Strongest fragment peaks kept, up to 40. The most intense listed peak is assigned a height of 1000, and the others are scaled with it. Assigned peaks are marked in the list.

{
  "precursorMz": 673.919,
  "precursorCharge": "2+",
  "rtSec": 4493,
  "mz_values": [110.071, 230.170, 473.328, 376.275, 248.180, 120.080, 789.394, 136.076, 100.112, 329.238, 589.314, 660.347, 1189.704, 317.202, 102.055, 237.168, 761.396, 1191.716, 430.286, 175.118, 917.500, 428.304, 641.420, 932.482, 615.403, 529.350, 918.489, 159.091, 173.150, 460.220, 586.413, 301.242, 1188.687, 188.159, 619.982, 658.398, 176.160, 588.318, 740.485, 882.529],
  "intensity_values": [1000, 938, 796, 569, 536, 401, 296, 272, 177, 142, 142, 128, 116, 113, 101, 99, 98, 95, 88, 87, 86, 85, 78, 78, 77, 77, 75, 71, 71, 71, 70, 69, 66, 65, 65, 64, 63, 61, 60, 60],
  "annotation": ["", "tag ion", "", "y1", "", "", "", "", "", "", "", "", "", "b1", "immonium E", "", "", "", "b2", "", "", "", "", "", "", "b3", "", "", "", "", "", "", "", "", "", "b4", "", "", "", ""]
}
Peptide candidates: {"[TMT6plex]-SLVEEALK[TMT6plex]": "highly likely, 90%"}
Chemical formula: C55[13C]8H109N11[15N]2O18
Backbone bonds with an ion: 5 of 7
Protein: Apolipoprotein B (APOB, E1BNR0)
Residues: 610-617
Neutral mass: 1345.823 Da
Stretches of unproven order: E5-L7

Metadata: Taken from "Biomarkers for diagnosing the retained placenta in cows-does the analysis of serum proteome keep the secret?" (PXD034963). The biological material was derived from Bos taurus. Conditions of this sample: material: serum; time: 12-24 h after calving; mixed groups: retained placenta and physiologic puerperium samples plus pooled internal standard. The digest was prepared with trypsin. Acquisition was done on Q Exactive.